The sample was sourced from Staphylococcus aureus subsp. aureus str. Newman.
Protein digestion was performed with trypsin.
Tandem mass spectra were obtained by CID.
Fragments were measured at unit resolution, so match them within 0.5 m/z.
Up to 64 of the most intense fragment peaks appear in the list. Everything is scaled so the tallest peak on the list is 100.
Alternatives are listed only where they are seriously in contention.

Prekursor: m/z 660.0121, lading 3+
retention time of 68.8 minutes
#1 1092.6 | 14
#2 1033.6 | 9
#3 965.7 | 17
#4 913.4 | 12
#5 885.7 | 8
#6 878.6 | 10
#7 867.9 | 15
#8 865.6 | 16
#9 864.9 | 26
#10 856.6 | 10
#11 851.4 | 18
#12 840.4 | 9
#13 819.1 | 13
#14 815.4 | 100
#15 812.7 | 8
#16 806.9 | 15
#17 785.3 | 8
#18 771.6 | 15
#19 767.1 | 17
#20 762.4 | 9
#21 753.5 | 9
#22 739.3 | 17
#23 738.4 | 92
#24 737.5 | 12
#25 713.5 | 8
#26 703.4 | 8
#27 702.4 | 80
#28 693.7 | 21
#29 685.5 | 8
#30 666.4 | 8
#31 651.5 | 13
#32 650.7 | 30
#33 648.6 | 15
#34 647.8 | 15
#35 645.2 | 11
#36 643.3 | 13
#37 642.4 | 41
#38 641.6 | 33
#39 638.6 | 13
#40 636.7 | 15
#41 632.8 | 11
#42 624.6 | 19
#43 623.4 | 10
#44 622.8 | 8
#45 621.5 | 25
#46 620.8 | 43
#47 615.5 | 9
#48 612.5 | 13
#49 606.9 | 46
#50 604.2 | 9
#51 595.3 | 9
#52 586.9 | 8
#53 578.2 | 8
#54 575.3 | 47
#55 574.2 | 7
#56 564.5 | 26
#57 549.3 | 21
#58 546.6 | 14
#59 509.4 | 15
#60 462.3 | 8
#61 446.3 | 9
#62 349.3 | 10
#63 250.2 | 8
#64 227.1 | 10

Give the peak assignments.
446.3 = y3 +M[Oxidation]NR[Label:13C(6)15N(4)], 575.3 = y4 +E, 738.4 = y5 +Y, 851.4 = y6 +I, 965.7 = y7 +N, 604.2 = y9++ +NQ, 815.4 = y13++, 864.9 = y14++ +V, 250.2 = b2 +LK[Label:13C(6)15N(2)], 349.3 = b3 +V, 771.6 = b7, 885.7 = b8 +N, 564.5 = b10++ +QN, 620.8 = b11++ +I, 840.4 = b14++ +YEM[Oxidation], 753.5 = b7-H2O, 702.4 = y11++ or b12++, 767.1 = y12++ or b13++, 739.3 = y5 isotope

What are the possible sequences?
LK[Label:13C(6)15N(2)]VPEPVNQNIYEM[Oxidation]NR[Label:13C(6)15N(4)] [99%]

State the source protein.
Glutamine synthetase (glnA, P0A040), residues 364 to 379 (not unique: other genes encoding it, 3).